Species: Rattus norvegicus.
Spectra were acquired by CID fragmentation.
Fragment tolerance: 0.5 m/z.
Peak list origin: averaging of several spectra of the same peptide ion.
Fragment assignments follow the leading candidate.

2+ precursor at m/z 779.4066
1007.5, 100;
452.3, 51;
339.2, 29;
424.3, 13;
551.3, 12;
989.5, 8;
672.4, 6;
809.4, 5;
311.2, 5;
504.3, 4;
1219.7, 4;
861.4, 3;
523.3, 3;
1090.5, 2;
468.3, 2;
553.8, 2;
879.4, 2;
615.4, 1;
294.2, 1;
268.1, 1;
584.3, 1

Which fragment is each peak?
268.1 is b3, 294.2 is y2, 311.2 is a4, 339.2 is b4, 424.3 is a5, 452.3 is b5, 468.3 is y4, 504.3 is y9^2+, 523.3 is a6, 551.3 is b6, 615.4 is y5, 672.4 is y6, 809.4 is y7, 989.5 is y9-H2O, 1007.5 is y9, 1090.5 is b11, 1219.7 is y11

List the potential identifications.
Q[Gln->pyro-Glu]VGALVPTHGFSSFK [99%]